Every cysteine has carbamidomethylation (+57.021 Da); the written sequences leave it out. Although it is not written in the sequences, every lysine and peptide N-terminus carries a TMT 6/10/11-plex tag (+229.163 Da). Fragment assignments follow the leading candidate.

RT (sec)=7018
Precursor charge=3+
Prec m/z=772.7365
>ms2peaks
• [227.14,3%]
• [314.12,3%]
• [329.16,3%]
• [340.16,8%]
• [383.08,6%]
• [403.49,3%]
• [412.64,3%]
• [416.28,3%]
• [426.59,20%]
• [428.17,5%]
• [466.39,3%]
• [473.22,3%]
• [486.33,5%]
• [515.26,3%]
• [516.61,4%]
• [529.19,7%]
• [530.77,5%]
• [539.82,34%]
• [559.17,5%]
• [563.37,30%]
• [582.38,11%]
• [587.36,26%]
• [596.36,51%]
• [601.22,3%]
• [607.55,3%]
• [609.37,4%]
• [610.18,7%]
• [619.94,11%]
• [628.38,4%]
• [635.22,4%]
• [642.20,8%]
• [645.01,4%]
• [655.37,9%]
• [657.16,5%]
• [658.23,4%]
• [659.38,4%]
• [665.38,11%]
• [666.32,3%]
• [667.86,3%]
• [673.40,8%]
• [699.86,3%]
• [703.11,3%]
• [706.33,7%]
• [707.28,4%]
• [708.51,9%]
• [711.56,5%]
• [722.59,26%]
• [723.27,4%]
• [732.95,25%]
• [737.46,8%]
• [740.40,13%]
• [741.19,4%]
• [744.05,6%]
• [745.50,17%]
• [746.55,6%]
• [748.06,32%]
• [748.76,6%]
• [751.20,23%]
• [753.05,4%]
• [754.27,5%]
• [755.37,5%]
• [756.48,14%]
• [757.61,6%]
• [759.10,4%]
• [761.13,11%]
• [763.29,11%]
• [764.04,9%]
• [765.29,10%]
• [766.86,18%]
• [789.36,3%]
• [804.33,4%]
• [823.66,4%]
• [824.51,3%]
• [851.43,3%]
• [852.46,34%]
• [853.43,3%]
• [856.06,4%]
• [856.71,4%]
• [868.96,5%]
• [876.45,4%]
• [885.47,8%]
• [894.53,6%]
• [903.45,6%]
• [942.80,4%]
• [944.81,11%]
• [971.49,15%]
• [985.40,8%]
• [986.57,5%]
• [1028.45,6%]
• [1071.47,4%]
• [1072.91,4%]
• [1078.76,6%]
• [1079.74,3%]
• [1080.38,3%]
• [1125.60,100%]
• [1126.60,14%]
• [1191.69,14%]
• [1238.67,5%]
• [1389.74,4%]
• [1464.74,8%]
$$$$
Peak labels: 745.50 is y7, 971.49 is y9 +PE, 1028.45 is y10 +G, 1125.60 is y11 +P, 563.37 is y11++, 1238.67 is y12 +L, 619.94 is y12++, 1464.74 is y14 +PE, 732.95 is y14++, 628.38 is b4, 852.46 is b6 +HS, 539.82 is b8++ +PE, 1191.69 is b9 +L, 596.36 is b9++, 645.01 is b10++ +P, 673.40 is b11++ +G, 894.53 is b15++, 944.81 is b16++ +T, 416.28 is a2, 766.86 is parent-H2O+++, 746.55 is y7 13C, 853.43 is b6 13C, 1126.60 is y11 13C
Proposed peptide: TLPSHSPELPGPESETPGVR
ID confidence: 0.99
Modifications: only the fixed ones; Calculated mass: 2315.1960 Da; Precursor mass error: -3.6 ppm; Intensity explained: 45%; Backbone bonds with an ion: 9 of 19; Protein's organism: Rattus norvegicus; Measured neutral mass: 2315.188 Da; Order taken from the database: T1-S4, H5-S6, P7-E8, P12-E13, S14-E15, P17-R20

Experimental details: Species sampled: Rattus norvegicus. Digestion: trypsin. Acquired on Orbitrap Fusion Lumos with CID. Fragment tolerance: 0.5 m/z.